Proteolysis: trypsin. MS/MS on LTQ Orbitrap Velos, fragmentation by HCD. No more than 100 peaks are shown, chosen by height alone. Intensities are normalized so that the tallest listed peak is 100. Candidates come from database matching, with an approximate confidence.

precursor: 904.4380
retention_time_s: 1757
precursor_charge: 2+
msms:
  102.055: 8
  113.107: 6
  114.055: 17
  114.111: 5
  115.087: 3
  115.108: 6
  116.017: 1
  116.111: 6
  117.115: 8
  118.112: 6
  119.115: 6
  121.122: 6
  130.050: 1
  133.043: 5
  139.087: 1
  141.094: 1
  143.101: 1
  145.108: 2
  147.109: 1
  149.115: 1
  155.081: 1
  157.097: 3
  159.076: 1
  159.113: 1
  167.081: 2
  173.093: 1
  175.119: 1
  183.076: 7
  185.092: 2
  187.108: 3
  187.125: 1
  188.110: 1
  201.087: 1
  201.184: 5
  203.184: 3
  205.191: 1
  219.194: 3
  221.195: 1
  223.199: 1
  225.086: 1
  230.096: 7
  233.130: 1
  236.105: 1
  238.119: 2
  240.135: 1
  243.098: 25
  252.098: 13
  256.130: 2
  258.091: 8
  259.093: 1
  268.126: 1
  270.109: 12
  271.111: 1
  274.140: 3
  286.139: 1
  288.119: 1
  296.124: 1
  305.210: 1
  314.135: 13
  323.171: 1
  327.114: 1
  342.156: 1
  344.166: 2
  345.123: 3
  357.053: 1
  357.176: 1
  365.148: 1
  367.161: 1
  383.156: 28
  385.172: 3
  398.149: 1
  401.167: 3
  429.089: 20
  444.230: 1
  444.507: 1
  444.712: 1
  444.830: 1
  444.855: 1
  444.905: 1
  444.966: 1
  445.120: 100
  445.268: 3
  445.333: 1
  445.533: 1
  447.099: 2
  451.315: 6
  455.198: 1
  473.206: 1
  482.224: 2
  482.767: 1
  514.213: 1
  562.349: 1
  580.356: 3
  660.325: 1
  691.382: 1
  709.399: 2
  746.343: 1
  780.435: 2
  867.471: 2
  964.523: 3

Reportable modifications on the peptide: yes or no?
Yes: acetylation on the N-terminus, carbamidomethylation on C8 and an iTRAQ 8-plex tag on K14.

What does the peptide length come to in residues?
Peptide length = 14 residues.

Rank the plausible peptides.
(ac)-AEASVSPC(cam)PSAEEK(itraq8), probability 99%

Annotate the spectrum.
imm E (102.055), reporter (113.107), reporter (114.111), reporter (115.108), reporter (116.111), reporter (117.115), reporter (118.112), reporter (119.115), reporter (121.122), imm C(cam) (133.043), b2-H2O (225.086), int. PSA-H2O (238.119), b2 (243.098), int. PSA (256.130), int. EAS-H2O (270.109), int. EAS-H2O+i (271.111), int. SVS (274.140), a3 (286.139), int. EAS (288.119), b3-H2O (296.124), intact tag (305.210), b3 (314.135), int. SPC(cam)-H2O (327.114), int. SPC(cam) (345.123), b4-H2O (383.156), int. PSAE (385.172), b4 (401.167), y1 (451.315), b5-H2O (482.224), int. PSAEE (514.213), y2-H2O (562.349), y2 (580.356), y3-H2O (691.382), y3 (709.399), y4 (780.435), y5 (867.471), y6 (964.523)

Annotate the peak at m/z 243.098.
The peak at m/z 243.098 is the ion b2, which here means the first 2 residues (AE), charge 1+.

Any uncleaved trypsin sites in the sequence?
Zero.